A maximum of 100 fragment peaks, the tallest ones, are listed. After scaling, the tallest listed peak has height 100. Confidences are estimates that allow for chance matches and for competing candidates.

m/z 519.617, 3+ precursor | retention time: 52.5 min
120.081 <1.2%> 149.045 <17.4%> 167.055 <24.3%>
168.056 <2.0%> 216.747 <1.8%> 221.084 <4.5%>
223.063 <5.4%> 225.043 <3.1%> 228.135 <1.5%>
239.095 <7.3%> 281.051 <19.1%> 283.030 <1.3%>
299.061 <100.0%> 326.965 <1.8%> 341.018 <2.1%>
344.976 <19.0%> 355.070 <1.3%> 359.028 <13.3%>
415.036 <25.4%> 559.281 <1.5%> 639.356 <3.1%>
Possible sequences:
1) LNLVDLAGSERQNK (prob. 0.60)
Precursor neutral mass: 1555.829 Da
Peak labels: [(559.281, "y10++"), (228.135, "b2")]

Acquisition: The specimen is from Mus musculus. The enzyme used for digestion was trypsin. Spectra were acquired by HCD fragmentation; the instrument was Q Exactive HF-X.